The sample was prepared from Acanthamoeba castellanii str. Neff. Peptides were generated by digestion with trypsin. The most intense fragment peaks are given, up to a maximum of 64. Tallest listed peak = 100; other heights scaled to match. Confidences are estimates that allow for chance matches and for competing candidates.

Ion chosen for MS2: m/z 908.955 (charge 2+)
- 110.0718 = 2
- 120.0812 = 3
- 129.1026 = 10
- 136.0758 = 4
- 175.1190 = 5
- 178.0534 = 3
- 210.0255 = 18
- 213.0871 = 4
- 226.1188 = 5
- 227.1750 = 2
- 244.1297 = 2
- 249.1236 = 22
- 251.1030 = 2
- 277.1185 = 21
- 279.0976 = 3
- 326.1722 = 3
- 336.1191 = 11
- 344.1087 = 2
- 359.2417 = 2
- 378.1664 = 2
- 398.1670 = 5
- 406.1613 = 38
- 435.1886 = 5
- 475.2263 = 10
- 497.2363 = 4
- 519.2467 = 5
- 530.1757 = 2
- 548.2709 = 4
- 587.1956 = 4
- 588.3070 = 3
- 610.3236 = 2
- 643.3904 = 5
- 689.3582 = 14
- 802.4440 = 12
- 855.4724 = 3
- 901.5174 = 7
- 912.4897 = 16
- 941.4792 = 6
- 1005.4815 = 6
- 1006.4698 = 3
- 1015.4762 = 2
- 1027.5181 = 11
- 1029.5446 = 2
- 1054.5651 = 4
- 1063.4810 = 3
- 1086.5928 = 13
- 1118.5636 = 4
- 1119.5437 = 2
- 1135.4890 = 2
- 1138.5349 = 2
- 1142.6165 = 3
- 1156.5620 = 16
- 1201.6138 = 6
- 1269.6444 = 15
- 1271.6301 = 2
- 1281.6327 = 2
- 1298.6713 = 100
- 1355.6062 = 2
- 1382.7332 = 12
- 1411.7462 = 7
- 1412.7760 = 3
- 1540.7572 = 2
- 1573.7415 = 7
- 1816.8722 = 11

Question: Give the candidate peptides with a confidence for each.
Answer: {"DYGVLLEDGPDQGVALR": "99%"}

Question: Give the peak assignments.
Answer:
y9+ 912.4897
y11+ 1156.5620
y12+ 1269.6444
y13+ 1382.7332
y10+ 1027.5181
b3+ 336.1191
b4+ 435.1886
y1+ 175.1190
internal GPDQ 398.1670
y6+ 643.3904
internal PDQGV 497.2363
Y immonium 136.0758
b5+ 548.2709
y8+ 855.4724
b2+ 279.0976
a2+ 251.1030
y3+ 359.2417

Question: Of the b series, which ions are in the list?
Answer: b2, b3, b4 and b5.